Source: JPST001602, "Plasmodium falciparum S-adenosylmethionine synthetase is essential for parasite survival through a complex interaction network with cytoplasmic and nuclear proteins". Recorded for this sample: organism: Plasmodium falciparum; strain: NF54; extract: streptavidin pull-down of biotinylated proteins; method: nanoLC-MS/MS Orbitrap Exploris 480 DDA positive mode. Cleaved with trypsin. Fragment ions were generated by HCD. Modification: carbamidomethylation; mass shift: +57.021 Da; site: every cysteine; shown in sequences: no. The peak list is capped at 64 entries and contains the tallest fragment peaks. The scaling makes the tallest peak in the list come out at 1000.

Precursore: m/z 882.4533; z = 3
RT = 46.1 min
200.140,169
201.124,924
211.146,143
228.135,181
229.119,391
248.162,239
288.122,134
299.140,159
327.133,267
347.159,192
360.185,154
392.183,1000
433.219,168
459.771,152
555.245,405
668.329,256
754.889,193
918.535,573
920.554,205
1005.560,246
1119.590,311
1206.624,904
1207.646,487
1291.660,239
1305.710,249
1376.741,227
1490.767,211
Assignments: {"248.162": "y2 +TK", "918.535": "y8", "459.771": "y8 2+", "1005.560": "y9 +S", "1119.590": "y10 +N", "1206.624": "y11 +S", "1305.710": "y12 +V", "1376.741": "y13 +A", "1490.767": "y14 +N", "229.119": "b2 +DI", "392.183": "b3 +Y", "555.245": "b4 +Y", "668.329": "b5 +I", "201.124": "a2", "200.140": "internal IN-CO", "228.135": "internal IN", "299.140": "internal YY-CO", "327.133": "internal YY"}
Potential peptides: {"DIYYITGESINAVSNSPFLEALTK": 0.99}
PTMs: none
Elemental formula: C120H185N27O40
Precursor error: +4.1 ppm
Explained intensity: 78%
Bonds covered: 12 of 23